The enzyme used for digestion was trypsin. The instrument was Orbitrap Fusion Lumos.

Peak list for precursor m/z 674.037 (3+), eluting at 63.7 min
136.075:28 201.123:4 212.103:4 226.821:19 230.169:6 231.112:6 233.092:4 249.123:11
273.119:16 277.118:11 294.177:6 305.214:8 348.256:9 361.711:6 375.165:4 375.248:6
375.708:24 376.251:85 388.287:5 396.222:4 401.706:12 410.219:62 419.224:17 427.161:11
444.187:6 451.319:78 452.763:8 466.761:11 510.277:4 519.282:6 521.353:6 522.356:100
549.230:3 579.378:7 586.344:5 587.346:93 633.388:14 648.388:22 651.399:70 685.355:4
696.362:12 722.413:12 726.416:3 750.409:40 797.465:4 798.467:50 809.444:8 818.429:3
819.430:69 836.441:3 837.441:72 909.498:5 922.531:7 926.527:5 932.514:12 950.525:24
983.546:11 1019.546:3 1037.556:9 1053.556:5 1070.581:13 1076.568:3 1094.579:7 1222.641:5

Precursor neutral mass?
Applying (m/z − 1.00728) × 3 yields 2019.089 Da.

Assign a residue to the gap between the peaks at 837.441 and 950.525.
A difference of 113.084 is observed; it matches leucine or isoleucine (L/I), residue mass 113.084.

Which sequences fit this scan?
(tmtpro)-APNYSISGQFEAK(tmtpro)
Reliability: high, 99%

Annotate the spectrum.
136.08 is Y immonium, 201.12 is internal-SI, 212.10 is internal-PN, 249.12 is internal-FE-28, 273.12 is internal-SGQ, 277.12 is internal-FE, 305.21 is whole tag, 348.26 is a1, 375.17 is internal-PNY, 376.25 is b1, 451.32 is y1, 522.36 is y2, 587.35 is b3, 633.39 is y3-18, 651.40 is y3, 722.41 is a4, 750.41 is b4, 798.47 is y4, 809.44 is a5, 819.43 is b5-18, 837.44 is b5, 909.50 is y5-17, 922.53 is a6, 926.53 is y5, 932.51 is b6-18, 950.53 is b6, 983.55 is y6, 1019.55 is b7-18, 1037.56 is b7, 1053.56 is y7-17, 1070.58 is y7, 1076.57 is b8-18, 1094.58 is b8, 1222.64 is b9

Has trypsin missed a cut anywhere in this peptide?
It has none.